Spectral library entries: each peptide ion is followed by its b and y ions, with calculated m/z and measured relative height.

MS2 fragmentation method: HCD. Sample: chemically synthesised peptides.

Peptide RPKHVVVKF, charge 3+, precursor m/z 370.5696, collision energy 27
166.086 100 y(1)
246.663 7 y(4)²⁺
254.161 31 b(2)
260.161 29 b(4)²⁺
294.181 70 y(2)
296.197 37 y(5)²⁺
309.695 75 b(5)²⁺
359.230 91 b(6)²⁺
364.726 42 y(6)²⁺
382.256 66 b(3)
393.250 33 y(3)
408.764 54 b(7)²⁺
428.774 3 y(7)²⁺
472.811 23 b(8)²⁺
477.300 4 y(8)²⁺
492.318 50 y(4)
519.315 56 b(4)
591.386 35 y(5)
618.383 28 b(5)
717.452 43 b(6)
728.445 4 y(6)
816.520 36 b(7)

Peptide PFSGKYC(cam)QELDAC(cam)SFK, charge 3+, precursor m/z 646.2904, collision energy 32
147.113 85 y(1)
245.128 68 b(2)
294.181 27 y(2)
332.160 18 b(3)
381.213 52 y(3)
517.277 19 b(5)
541.244 43 y(4)
612.281 73 y(5)
727.308 87 y(6)
840.392 60 y(7)
846.871 100 y(14)²⁺
920.406 79 y(15)²⁺
969.435 47 y(8)
1097.472 22 b(9)
1097.493 22 y(9)
1257.524 19 y(10)
1420.587 39 y(11)

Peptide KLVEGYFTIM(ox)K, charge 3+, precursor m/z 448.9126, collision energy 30
147.113 66 y(1)
242.186 6 b(2)
254.644 12 y(4)²⁺
294.148 82 y(2)
328.178 13 y(5)²⁺
341.255 18 b(3)
407.232 44 y(3)
469.753 4 b(8)²⁺
470.297 6 b(4)
508.280 100 y(4)
527.319 70 b(5)
655.348 55 y(5)
690.382 81 b(6)
837.451 11 b(7)

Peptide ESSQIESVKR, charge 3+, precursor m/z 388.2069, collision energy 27
175.119 50 y(1)
217.082 8 b(2)
245.161 20 y(4)²⁺
303.214 18 y(2)
309.682 30 y(5)²⁺
366.224 100 y(6)²⁺
430.253 15 y(7)²⁺
473.769 49 y(8)²⁺
489.314 62 y(4)
517.285 18 y(9)²⁺
618.357 58 y(5)
731.441 36 y(6)

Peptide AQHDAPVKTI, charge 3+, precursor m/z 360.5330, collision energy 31
132.102 19 y(1)
169.085 6 b(3)²⁺
200.103 9 b(2)
226.598 40 b(4)²⁺
233.150 38 y(2)
262.117 4 b(5)²⁺
279.186 40 y(5)²⁺
310.643 6 b(6)²⁺
337.162 32 b(3)
361.245 69 y(3)
440.748 2 y(8)²⁺
452.189 100 b(4)
460.313 23 y(4)
523.226 55 b(5)
557.366 23 y(5)
620.279 3 b(6)
628.403 3 y(6)
719.347 3 b(7)
743.430 1 y(7)

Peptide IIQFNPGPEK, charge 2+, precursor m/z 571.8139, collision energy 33
147.113 3 y(1)
227.175 23 b(2)
264.145 1 y(5)²⁺
321.166 1 y(6)²⁺
355.234 10 b(3)
373.208 16 y(3)
394.701 1 y(7)²⁺
430.230 10 y(4)
458.730 3 y(8)²⁺
502.302 1 b(4)
515.272 2 y(9)²⁺
527.282 100 y(5)
616.345 1 b(5)
641.325 22 y(6)
788.394 46 y(7)
916.452 62 y(8)
1029.536 11 y(9)